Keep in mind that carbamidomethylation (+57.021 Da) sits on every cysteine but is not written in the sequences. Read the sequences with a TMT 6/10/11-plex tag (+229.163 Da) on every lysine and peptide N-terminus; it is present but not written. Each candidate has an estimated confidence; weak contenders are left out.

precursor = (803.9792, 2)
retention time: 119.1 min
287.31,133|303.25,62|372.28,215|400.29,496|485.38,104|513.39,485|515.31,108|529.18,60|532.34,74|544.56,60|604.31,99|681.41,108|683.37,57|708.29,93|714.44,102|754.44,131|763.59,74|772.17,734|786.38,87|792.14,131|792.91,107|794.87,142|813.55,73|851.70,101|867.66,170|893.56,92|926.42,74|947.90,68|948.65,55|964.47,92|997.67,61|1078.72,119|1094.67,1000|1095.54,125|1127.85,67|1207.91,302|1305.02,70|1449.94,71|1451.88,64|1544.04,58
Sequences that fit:
1. GLLPALVANPEAGR [99%]
Molecular formula: C69[13C]4H124N19[15N]O20; Calculated monoisotopic mass: 1605.9405 Da; Mass error: +2.1 ppm; Cleavages seen: 10 of 13; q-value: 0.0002; Organism: Paratrimastix pyriformis
Annotation: 303.25: y3 +AGR, 529.18: y5 +PE, 714.44: y7 +AN, 813.55: y8 +V, 926.42: y9 +L, 997.67: y10 +A, 1094.67: y11 +P, 1207.91: y12 +L, 604.31: y12++, 287.31: b1 +G, 400.29: b2 +L, 513.39: b3 +L, 681.41: b5 +PA, 893.56: b7 +LV, 964.47: b8 +A, 1078.72: b9 +N, 1305.02: b11 +PE, 372.28: a2, 485.38: a3, 794.87: precursor-H2O++, 1095.54: y11 iso1

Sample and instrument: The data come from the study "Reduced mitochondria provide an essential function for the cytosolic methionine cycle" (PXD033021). Sampled organism(s): Paratrimastix pyriformis. Recorded for this sample: material: cells; tmt channels: differential centrifugation subcellular fractions (LOPIT). Digestion enzyme: trypsin. Mass spectrometer: Orbitrap Fusion. Fragmentation method: CID. The fragment scans are low resolution (about ±0.5 m/z).